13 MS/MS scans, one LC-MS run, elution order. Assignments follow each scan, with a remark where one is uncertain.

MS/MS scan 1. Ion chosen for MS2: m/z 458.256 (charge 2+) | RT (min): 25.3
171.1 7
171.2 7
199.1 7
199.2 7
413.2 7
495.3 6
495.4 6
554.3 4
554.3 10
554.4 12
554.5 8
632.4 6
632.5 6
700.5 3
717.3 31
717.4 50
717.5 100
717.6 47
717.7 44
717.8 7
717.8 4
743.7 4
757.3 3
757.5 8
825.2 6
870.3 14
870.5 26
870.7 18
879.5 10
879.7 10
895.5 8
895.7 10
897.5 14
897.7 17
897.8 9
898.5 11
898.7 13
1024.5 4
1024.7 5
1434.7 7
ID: VVYGVNHK, 0.55
Ions assigned: 717.5 y6; 554.4 y5; 199.1 b2; 171.2 a2; 632.4 b6; 700.5 y6-NH3

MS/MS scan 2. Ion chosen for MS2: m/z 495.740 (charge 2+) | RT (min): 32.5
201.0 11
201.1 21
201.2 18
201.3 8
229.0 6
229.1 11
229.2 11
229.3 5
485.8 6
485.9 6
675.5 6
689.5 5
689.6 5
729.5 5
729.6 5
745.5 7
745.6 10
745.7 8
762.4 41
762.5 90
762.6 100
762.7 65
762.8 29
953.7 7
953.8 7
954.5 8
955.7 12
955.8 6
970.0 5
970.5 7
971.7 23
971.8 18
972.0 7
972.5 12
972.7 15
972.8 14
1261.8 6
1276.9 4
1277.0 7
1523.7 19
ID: DISDQGIDK, 0.50
Ions assigned: 762.6 y7; 201.1 a2; 229.2 b2; 745.6 y7-NH3; 675.5 y6; 729.6 b7

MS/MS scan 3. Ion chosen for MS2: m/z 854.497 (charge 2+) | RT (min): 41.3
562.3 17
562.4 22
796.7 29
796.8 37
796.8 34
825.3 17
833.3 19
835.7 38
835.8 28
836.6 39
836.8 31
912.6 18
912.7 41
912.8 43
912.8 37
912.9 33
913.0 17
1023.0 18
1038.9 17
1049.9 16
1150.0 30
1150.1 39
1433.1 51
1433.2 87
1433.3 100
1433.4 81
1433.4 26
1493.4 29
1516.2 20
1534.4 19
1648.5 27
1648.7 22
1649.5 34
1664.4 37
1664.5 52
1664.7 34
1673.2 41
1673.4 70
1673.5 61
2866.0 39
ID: VVVITAGRPQKPGETR, 0.45
Ions assigned: 1433.3 b14; 912.8 y8; 1150.1 b11; 796.8 b8; 1516.2 b15-H2O; 1534.4 b15

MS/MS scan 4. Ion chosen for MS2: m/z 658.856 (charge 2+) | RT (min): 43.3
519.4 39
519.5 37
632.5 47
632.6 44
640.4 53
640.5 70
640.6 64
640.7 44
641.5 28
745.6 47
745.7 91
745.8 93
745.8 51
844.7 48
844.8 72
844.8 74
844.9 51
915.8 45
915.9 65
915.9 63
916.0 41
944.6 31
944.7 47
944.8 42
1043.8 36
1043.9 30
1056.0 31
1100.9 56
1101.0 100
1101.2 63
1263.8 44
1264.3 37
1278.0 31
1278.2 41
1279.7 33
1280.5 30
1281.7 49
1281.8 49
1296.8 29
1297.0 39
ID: SENAAVLIKEDK, 0.85
Ions assigned: 1101.0 y10; 745.8 y6; 844.8 y7; 915.9 y8; 632.5 y5; 519.4 y4

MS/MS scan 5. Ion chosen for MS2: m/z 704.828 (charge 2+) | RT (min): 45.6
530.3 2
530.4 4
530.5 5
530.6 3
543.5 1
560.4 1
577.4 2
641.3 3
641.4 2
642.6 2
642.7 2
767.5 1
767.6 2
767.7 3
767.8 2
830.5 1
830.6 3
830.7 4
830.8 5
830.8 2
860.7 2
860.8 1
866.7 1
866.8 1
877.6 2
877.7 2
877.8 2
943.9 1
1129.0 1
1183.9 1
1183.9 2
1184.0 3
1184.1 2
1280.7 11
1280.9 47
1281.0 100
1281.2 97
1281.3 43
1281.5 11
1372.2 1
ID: not identified

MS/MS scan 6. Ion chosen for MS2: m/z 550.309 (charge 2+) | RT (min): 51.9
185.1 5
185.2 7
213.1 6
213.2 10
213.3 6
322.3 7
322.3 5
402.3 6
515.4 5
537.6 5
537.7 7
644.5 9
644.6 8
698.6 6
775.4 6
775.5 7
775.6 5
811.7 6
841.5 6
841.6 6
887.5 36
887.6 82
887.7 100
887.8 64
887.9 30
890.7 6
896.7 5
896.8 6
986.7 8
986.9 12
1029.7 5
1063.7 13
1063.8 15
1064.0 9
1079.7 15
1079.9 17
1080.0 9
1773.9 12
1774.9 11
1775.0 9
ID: IVGGEELINR, 0.90
Ions assigned: 887.7 y8; 986.9 y9; 213.2 b2; 644.5 y5; 185.2 a2; 402.3 y3; 811.7 b8; 698.6 b7; 515.4 y4

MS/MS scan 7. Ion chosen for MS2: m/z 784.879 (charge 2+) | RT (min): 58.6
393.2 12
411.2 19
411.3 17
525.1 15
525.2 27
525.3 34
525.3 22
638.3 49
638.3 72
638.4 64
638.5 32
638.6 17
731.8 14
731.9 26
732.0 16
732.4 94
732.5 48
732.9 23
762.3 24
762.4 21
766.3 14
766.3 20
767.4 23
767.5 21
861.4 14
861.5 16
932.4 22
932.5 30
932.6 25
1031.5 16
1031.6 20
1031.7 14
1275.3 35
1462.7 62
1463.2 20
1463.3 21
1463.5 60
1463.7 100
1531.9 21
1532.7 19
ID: DSDGYVAVQLGTTDK, 0.65
Ions assigned: 932.5 y9; 762.3 y7; 1031.6 y10; 861.5 y8

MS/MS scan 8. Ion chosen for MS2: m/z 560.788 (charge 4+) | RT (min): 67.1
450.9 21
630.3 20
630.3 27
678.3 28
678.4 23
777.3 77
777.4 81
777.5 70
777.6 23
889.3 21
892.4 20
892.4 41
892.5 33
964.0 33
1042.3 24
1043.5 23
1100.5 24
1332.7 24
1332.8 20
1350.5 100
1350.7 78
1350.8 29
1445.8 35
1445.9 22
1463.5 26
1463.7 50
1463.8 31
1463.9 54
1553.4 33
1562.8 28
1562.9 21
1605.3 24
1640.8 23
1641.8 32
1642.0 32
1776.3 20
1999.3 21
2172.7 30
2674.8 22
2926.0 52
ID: (cam)-GIAHIHSTFNNTIVTVSDEK, 0.20; or GIAHIH(cam)STFNNTIVTVSDEK, 0.10; or GIAH(cam)IHSTFNNTIVTVSDEK, 0.10
Ions assigned (first sequence): 1350.5 b12; 777.4 y7; 1463.9 b13; 1445.8 b13-H2O; 678.3 y6; 1562.8 b14; 1332.7 b12-H2O; 450.9 b12+++

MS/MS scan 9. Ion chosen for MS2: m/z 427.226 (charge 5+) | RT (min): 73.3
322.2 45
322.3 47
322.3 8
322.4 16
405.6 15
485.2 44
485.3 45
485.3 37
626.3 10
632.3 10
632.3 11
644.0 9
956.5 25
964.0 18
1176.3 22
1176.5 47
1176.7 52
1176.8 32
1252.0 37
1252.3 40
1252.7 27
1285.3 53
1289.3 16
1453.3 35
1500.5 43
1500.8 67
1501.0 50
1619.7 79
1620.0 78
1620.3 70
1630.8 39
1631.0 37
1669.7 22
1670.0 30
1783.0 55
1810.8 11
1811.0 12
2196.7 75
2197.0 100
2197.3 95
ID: (cam)-HKPFFNKYRPQFYFR, 0.30; or H(cam)KPFFNKYRPQFYFR, 0.05
Ions assigned (first sequence): 1500.8 b11; 1176.7 y8; 322.3 y2; 485.3 y3; 956.5 b7; 1811.0 b13; 632.3 y4; 644.0 y9-H2O++

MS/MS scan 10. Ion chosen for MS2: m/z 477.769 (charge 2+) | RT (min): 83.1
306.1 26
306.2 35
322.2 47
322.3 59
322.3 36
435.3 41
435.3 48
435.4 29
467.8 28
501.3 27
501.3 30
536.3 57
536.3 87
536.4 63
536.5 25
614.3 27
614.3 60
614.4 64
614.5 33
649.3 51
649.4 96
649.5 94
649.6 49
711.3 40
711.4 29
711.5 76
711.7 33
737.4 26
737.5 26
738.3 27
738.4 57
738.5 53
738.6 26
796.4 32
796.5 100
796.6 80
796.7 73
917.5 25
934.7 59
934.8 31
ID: TGFIFEIK, 0.55
Ions assigned: 796.5 y6; 649.4 y5; 536.3 y4; 306.2 b3

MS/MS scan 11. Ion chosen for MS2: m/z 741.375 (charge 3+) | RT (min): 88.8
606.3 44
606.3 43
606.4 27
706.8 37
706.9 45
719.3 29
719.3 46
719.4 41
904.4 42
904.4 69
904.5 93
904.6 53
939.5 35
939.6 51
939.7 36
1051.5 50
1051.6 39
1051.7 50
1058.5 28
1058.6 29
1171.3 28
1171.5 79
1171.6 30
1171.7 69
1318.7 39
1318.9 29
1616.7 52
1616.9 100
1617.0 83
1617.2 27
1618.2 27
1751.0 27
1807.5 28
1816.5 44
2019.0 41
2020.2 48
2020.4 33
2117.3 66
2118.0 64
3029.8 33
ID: IASSIGDQQSALFGQLC(cam)LE(cam)K, 0.35
Ions assigned: 1616.9 b16; 904.5 y7; 1171.5 b12; 1051.7 y8; 719.3 y5; 606.3 y4; 1318.7 b13; 1058.6 b11; 1751.0 y15

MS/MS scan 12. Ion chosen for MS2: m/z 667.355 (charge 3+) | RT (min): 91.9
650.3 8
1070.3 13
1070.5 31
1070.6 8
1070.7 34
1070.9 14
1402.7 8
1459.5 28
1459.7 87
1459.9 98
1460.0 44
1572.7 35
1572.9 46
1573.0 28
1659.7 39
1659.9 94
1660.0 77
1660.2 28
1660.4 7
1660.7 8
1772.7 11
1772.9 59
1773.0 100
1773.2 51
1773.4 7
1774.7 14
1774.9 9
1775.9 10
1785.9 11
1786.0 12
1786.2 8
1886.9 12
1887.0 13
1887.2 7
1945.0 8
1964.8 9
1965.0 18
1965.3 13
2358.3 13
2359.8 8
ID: none found

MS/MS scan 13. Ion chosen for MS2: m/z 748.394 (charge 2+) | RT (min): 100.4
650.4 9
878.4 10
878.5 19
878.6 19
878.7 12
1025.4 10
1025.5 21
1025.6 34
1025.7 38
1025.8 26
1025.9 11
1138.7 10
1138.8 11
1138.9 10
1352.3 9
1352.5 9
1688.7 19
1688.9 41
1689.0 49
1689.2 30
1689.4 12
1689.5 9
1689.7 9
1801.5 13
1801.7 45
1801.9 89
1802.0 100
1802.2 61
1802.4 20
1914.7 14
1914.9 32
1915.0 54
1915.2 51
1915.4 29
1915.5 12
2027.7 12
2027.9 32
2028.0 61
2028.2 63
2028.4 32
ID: NDQLFDINYLIK, 0.70
Ions assigned: 1025.7 y8; 878.6 y7; 1138.8 y9; 650.4 y5

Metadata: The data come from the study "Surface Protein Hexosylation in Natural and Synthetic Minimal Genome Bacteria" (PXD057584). The study covers Mycoplasmoides genitalium G37 and Mycoplasma mycoides subsp. capri str. GM12. Recorded for this sample: strain: JCVI-Syn3A; material: membrane-enriched cell fraction; genotype: synthetic minimal genome; medium: SP4 medium with 3 mg/mL maltose; time: stationary phase; extract: trypsin/Lys-C digest, C18 cleanup. Cleavage enzyme: trypsin. Instrument = LTQ Orbitrap Velos Pro. Low-resolution MS/MS; allow 0.5 m/z on fragment masses.